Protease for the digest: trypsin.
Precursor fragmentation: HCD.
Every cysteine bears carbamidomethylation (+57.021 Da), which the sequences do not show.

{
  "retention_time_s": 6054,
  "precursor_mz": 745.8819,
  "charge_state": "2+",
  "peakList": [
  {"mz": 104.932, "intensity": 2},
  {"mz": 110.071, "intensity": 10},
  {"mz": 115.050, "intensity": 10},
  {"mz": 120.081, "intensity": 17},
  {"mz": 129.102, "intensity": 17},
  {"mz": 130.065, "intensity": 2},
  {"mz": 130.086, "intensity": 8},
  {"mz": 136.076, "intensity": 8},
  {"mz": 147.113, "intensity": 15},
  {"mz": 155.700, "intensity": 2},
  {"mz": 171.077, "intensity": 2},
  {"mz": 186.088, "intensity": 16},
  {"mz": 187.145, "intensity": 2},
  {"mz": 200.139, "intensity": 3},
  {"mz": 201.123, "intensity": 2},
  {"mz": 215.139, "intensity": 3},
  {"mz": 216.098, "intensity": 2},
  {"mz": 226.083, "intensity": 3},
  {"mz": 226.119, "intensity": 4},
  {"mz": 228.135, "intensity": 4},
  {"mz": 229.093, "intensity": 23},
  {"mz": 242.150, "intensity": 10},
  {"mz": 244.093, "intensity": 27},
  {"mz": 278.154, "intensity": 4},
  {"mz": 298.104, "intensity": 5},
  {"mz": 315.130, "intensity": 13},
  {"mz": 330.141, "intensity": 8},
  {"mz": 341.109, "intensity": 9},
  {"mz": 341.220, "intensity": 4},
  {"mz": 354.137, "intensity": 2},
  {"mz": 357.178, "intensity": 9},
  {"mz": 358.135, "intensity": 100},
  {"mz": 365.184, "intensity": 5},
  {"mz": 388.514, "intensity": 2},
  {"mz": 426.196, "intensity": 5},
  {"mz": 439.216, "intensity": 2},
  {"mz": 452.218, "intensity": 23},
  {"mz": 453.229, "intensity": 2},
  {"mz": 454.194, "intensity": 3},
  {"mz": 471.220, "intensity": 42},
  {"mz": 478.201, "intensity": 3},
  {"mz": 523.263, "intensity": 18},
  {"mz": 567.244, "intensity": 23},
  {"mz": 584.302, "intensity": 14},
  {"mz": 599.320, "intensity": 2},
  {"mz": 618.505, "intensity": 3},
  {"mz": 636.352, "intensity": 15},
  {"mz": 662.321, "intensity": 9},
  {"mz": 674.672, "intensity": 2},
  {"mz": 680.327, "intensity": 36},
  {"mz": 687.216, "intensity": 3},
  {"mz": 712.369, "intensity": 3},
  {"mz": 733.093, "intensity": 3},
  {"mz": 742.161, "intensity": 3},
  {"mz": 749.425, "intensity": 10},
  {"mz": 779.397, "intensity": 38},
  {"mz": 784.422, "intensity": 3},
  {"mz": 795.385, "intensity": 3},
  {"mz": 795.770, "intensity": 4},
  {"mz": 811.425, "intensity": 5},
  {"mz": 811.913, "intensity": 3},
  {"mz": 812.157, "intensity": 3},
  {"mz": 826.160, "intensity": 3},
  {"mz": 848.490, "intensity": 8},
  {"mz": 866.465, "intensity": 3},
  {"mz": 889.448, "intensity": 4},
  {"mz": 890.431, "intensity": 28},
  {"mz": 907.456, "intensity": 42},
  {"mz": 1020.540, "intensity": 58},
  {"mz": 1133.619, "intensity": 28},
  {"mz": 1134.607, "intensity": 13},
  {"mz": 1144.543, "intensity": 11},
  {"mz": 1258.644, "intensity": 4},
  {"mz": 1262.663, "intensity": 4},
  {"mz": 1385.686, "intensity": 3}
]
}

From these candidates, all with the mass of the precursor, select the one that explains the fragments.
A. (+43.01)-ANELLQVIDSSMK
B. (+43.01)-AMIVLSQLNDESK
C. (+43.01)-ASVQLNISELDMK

The answer is A, (+43.01)-ANELLQVIDSSMK.

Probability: 0.99
Peak annotations:
b1	115.05
y1-H2O	129.10
y1-NH3	130.09
y1	147.11
int(QV-CO)	200.14
int(NE-CO)	216.10
int(NE-H2O)	226.08
int(QV)	228.14
b2	229.09
int(LQ)	242.15
int(NE)	244.09
y2	278.15
a3	330.14
b3-NH3	341.11
int(LQV)	341.22
int(NEL)	357.18
b3	358.14
y3	365.18
y4	452.22
b4-NH3	454.19
b4	471.22
y5	567.24
b5	584.30
y6-H2O	662.32
y6	680.33
b6	712.37
y7	779.40
b7	811.43
y8-H2O	889.45
y8-NH3	890.43
y8	907.46
y9	1020.54
y10	1133.62
y11	1262.66